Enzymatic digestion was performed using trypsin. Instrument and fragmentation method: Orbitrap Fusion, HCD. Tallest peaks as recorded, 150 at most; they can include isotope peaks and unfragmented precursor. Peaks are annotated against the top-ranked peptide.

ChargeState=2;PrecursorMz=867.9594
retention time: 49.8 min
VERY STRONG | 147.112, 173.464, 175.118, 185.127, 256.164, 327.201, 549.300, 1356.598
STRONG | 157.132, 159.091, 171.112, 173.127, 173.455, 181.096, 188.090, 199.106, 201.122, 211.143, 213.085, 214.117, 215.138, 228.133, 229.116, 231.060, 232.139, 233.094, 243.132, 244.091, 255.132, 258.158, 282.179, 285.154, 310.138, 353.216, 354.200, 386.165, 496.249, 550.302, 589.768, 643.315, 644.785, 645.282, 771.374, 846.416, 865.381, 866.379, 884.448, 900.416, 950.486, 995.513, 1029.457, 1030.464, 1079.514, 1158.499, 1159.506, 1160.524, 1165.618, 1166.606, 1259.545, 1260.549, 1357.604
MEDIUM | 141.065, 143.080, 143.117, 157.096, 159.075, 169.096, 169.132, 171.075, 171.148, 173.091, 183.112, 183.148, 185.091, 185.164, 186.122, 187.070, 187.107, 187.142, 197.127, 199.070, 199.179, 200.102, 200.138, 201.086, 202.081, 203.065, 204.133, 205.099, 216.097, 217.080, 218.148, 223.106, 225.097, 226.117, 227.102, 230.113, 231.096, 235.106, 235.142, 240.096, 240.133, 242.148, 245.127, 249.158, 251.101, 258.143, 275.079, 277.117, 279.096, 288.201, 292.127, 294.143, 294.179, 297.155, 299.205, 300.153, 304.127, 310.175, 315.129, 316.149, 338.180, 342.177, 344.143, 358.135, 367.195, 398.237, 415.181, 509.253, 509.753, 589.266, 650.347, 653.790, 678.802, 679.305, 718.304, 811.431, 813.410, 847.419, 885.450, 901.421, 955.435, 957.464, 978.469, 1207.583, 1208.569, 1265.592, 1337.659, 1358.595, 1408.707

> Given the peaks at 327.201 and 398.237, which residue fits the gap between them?
The spacing of 71.036 matches alanine (A), whose residue mass is 71.037.

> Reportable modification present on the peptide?
Nope.

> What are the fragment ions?
147.112 = y(1) +K, 310.175 = y(2) +Y, 549.300 = y(5) +PAA, 650.347 = y(6) +T, 813.410 = y(7) +Y, 884.448 = y(8) +A, 1165.618 = y(11) +PAL, 1337.659 = y(13) +GD, 1408.707 = y(14) +A, 185.127 = b(2) +AL, 256.164 = b(3) +A, 327.201 = b(4) +A, 398.237 = b(5) +A, 157.132 = a(2), 299.205 = a(4), 550.302 = y(5) isotope, 885.450 = y(8) isotope

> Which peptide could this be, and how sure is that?
ALAAAGDPALAYTPAAYK (99%)
Further peaks fit a co-eluting peptide: ADIDYGFAEADTTYGK/2 at m/z 868.89, with 187.070 = b(2), 204.133 = y(2), 300.153 = b(3), 367.195 = y(3), 415.181 = b(4), 955.435 = y(9)